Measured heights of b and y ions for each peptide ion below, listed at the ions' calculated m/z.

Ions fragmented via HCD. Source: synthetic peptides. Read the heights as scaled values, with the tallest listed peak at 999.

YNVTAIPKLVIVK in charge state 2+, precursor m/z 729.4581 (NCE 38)
BEGIN PEAKS
mz[147.113]=355 "y1",
mz[246.181]=165 "y2",
mz[278.114]=999 "b2",
mz[359.265]=104 "y3",
mz[377.182]=99 "b3",
mz[398.786]=50 "y7^2",
mz[458.334]=45 "y4",
mz[549.267]=62 "b5",
mz[662.351]=46 "b6",
mz[796.565]=384 "y7",
mz[909.650]=63 "y8",
mz[980.687]=68 "y9",
mz[1081.734]=111 "y10"
END PEAKS

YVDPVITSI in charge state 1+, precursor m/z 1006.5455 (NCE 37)
BEGIN PEAKS
mz[132.102]=42 "y1",
mz[219.134]=223 "y2",
mz[263.139]=430 "b2",
mz[320.182]=85 "y3",
mz[378.166]=999 "b3",
mz[475.219]=468 "b4",
mz[574.287]=211 "b5",
mz[629.387]=18 "y6",
mz[687.371]=24 "b6"
END PEAKS

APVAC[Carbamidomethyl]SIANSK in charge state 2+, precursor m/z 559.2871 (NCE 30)
BEGIN PEAKS
mz[147.113]=70 "y1",
mz[169.097]=592 "b2",
mz[234.145]=91 "y2",
mz[268.166]=401 "b3",
mz[339.203]=190 "b4",
mz[348.188]=117 "y3",
mz[390.189]=39 "y7^2",
mz[419.225]=181 "y4",
mz[425.708]=12 "y8^2",
mz[475.242]=39 "y9^2",
mz[499.233]=48 "b5",
mz[523.769]=999 "y10^2",
mz[532.309]=71 "y5",
mz[586.265]=26 "b6",
mz[619.341]=197 "y6",
mz[699.349]=37 "b7",
mz[770.387]=20 "b8",
mz[779.372]=388 "y7",
mz[850.409]=799 "y8",
mz[884.429]=16 "b9",
mz[949.477]=363 "y9",
mz[1046.530]=37 "y10"
END PEAKS

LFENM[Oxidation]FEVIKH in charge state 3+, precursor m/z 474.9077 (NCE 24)
BEGIN PEAKS
mz[156.077]=355 "y1",
mz[261.160]=286 "b2",
mz[284.172]=90 "y2",
mz[397.256]=45 "y3",
mz[460.239]=65 "y7^2",
mz[496.324]=82 "y4",
mz[504.245]=28 "b4",
mz[517.260]=163 "y8^2",
mz[581.782]=999 "y9^2",
mz[625.367]=39 "y5",
mz[651.281]=31 "b5",
mz[655.316]=982 "y10^2",
mz[772.435]=60 "y6",
mz[919.471]=32 "y7",
mz[1033.514]=31 "y8"
END PEAKS